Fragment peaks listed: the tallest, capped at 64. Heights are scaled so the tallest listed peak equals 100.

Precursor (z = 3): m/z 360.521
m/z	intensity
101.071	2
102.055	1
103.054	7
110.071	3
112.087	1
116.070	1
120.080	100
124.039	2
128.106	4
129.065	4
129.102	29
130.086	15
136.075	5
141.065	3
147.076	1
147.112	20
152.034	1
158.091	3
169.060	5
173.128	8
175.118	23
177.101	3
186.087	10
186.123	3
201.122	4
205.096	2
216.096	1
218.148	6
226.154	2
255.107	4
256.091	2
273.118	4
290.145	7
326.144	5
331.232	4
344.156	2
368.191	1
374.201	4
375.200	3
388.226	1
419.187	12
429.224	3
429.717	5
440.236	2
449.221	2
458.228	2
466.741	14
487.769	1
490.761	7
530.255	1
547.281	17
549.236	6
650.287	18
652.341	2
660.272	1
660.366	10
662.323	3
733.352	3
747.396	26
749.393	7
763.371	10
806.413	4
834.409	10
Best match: FGQSLKEDR
Chance of being right: 99%
Mods: none; Formula: C46H74N14O16; Monoisotopic mass: 1078.5407 Da; Bonds covered: 8 of 8; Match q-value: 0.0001; Source protein: Cell division protein ZapD (zapD, Q9KPE2); Position in protein: 107-115; Protein's organism: Vibrio cholerae; Neutral mass: 1078.541 Da; Order not shown by the fragments: none
Peaks accounted for: 101.071 imm Q, 102.055 imm E, 112.087 imm R-NH3, 120.080 imm F, 158.091 y1-NH3, 173.128 int. SL-CO, 175.118 y1, 177.101 a2, 186.087 int. GQ, 201.122 int. SL, 205.096 b2, 216.096 int. QS, 273.118 y2-NH3, 290.145 y2, 374.201 y6 2+, 419.187 y3, 429.224 y7-H2O 2+, 429.717 y7-NH3 2+, 458.228 y8-NH3 2+, 466.741 y8 2+, 530.255 y4-NH3, 547.281 y4, 660.366 y5, 747.396 y6

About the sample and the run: The origin of the sample is Vibrio cholerae O1 biovar El Tor str. N16961. Sample conditions: material: cell lysate immunoprecipitate; genotype: wild type with SPA-tagged vcdP over-expression plasmid; treatment: anti-FLAG pull-down; medium: LB; time: mid-log phase. The protease used was trypsin. Spectra were acquired by HCD fragmentation; the instrument was Q Exactive Plus.